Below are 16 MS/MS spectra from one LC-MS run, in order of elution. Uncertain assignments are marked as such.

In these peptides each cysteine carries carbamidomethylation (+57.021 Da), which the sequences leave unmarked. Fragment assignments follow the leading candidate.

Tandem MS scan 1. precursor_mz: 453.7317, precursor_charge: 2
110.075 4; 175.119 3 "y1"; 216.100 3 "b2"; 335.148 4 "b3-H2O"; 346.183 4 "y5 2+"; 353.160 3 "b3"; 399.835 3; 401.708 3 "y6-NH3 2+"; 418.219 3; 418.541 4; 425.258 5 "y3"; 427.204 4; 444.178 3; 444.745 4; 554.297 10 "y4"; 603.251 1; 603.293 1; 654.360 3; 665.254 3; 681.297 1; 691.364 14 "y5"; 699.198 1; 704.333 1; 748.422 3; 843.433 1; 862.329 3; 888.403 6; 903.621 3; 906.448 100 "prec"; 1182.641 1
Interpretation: SQHEHIR, likely

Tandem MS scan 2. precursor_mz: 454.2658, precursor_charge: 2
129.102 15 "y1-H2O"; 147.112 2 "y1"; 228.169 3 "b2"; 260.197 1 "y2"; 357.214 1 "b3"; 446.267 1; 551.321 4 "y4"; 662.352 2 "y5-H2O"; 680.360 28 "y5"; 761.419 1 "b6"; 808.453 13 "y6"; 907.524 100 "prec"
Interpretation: VKEYQLK, probable
Modifications: none
Matched intensity: 99%
Order taken from the database: Y4-Q5

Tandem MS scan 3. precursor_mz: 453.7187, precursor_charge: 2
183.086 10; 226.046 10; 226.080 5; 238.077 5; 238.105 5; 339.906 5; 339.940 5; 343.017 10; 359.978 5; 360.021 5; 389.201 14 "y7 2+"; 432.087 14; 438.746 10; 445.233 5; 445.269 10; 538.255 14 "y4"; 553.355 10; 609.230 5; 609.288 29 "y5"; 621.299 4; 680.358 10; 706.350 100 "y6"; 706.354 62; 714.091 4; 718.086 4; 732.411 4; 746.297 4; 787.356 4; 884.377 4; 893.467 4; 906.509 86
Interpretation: [Acetyl]-SAPANNYK, likely

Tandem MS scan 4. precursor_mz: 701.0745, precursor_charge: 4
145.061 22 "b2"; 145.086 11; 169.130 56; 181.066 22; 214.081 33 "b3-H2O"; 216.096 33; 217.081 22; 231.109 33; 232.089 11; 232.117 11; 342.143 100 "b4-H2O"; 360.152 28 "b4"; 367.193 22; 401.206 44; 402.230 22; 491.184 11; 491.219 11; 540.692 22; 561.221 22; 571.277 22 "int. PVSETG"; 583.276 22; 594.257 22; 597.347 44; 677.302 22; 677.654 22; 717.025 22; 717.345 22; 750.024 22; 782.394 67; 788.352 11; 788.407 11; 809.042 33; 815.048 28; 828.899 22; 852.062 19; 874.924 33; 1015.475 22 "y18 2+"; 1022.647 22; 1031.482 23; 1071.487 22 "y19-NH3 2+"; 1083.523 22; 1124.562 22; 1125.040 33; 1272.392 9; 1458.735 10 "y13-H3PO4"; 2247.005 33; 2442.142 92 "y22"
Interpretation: SGSQPVSETGSEVHTRPETAS[Phospho]PVPER, unlikely; SGSQPVSET[Phospho]GSEVHTRPETASPVPER, unlikely; SGSQPVSETGS[Phospho]EVHTRPETASPVPER, unlikely

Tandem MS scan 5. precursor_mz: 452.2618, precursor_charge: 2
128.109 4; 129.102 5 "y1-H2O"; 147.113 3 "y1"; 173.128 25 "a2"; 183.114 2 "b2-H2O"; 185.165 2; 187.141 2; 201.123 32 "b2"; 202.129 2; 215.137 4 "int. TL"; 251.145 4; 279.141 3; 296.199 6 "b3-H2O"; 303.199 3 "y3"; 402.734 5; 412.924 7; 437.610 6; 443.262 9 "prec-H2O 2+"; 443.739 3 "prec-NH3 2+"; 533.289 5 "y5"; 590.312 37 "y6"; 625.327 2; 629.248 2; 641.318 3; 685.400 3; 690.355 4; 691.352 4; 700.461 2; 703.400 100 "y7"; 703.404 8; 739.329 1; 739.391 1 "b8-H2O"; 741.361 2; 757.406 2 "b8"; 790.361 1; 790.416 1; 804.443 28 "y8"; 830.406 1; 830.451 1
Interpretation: VTLGTEGVK, probable
Modifications: none
Matched intensity: 79%
Order taken from the database: T5-E6, G7-V8

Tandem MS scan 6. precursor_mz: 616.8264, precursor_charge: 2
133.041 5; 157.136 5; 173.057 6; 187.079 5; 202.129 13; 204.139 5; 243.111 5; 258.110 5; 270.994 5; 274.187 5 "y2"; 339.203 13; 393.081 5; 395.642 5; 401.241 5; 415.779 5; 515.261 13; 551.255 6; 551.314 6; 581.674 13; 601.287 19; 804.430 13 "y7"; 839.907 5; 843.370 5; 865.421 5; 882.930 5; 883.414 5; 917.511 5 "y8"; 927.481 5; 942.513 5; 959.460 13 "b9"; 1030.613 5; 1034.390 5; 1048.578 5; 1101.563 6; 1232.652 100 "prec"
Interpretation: DSLLESGKEVR, possible

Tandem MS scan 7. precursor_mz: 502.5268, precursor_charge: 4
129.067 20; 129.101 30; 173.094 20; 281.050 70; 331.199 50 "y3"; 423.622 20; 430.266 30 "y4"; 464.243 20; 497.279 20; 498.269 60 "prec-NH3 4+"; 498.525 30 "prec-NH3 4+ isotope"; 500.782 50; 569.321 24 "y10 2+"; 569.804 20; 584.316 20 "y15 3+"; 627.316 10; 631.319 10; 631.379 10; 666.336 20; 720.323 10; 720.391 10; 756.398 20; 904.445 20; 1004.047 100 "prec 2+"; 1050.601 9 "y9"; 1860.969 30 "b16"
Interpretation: KQLKEENSIEQIHVPSK, probable
Modifications: none
Matched intensity: 48%
Order taken from the database: K1-Q2, L3-N7, I9-H13, P15-S16

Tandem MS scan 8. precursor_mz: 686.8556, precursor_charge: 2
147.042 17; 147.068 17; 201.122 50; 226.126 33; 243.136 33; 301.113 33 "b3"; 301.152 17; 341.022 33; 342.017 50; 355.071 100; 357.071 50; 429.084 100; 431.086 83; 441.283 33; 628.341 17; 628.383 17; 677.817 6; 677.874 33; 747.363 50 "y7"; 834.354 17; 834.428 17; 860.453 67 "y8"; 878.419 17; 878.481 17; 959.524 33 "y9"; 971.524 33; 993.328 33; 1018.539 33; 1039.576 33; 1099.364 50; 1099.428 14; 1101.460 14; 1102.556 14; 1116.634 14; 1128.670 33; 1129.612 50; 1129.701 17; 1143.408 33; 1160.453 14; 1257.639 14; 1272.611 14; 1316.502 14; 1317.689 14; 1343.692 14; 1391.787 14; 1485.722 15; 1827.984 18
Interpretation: DGQLVIINNDSGK, likely

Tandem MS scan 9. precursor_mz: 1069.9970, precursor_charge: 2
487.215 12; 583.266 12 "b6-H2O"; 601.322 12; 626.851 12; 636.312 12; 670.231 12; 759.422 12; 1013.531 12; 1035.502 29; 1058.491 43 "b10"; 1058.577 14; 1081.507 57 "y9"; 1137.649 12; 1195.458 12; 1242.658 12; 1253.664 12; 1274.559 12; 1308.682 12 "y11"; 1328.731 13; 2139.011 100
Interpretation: GIDVESDDKVPAYNSSEWK, possible

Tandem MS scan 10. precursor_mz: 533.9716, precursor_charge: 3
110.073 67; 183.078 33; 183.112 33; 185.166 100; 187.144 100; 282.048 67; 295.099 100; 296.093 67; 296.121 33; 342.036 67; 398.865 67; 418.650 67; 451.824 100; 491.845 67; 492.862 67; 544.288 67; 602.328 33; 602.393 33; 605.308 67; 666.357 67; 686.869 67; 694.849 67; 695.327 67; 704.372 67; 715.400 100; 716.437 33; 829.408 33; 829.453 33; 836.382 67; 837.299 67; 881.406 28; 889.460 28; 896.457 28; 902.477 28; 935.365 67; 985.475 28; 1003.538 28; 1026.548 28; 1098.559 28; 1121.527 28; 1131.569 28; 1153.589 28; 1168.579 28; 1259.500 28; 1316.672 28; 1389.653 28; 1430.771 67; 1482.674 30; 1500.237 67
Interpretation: no reliable match

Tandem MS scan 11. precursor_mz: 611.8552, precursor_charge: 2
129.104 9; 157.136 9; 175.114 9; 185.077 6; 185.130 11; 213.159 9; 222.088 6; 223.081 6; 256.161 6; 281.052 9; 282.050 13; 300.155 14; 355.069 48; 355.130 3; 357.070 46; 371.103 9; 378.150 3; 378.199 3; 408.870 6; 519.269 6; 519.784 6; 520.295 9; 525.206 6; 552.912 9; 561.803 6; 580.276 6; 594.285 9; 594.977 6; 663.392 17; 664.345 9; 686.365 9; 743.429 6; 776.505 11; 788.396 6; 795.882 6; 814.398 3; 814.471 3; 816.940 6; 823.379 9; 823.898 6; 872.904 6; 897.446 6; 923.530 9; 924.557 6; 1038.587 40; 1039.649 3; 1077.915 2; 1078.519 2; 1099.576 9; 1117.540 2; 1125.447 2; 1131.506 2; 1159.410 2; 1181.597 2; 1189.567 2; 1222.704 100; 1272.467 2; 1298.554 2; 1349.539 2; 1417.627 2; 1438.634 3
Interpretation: not identified

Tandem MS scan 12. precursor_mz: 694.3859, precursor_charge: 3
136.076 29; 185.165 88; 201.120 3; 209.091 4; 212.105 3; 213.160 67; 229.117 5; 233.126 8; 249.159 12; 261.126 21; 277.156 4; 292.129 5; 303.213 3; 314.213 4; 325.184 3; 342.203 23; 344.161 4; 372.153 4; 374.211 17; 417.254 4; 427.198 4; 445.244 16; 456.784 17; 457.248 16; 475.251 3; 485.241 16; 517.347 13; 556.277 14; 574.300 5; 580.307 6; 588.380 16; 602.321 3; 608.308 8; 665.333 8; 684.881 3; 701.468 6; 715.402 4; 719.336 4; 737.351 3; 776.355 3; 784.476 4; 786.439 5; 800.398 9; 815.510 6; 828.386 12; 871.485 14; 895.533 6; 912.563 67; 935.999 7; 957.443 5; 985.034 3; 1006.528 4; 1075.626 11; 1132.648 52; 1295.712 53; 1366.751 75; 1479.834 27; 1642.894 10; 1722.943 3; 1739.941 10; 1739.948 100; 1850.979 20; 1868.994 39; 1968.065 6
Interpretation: no peptide assigned

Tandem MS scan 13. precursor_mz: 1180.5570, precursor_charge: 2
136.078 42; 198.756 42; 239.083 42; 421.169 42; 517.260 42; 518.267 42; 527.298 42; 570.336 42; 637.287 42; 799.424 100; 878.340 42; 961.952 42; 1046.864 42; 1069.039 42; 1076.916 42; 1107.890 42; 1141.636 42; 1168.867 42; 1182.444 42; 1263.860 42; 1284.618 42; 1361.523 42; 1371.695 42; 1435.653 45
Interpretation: unknown

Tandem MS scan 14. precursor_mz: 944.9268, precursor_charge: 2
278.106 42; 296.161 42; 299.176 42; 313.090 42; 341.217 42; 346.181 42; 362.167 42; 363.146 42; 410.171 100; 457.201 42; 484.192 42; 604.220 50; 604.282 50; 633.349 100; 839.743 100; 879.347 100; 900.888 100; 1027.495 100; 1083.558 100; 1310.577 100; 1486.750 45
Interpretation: none found

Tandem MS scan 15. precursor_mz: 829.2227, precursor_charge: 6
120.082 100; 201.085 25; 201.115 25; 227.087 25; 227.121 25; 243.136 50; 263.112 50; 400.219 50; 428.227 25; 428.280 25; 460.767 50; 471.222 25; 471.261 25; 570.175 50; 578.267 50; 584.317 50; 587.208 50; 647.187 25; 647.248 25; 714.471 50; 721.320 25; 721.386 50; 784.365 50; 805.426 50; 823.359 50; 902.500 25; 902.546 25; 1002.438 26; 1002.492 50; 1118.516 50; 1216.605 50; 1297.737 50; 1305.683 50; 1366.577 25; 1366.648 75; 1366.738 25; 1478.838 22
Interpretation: unknown

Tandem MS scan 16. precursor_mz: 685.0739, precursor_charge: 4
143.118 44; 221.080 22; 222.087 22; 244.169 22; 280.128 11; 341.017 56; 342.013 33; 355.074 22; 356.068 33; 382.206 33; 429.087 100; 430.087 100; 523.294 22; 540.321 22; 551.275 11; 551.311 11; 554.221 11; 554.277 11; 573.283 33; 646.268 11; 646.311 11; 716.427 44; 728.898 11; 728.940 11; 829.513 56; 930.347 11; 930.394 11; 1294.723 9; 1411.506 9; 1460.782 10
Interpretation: not identified

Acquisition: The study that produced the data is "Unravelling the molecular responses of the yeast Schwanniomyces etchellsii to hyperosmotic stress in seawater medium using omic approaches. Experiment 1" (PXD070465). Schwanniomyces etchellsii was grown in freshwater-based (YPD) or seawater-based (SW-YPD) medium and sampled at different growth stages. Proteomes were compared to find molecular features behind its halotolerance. Sample conditions: organism: Schwanniomyces etchellsii; strain: CECT 11406; material: yeast cells. The enzyme used for digestion was trypsin. Data were collected on TripleTOF 6600+.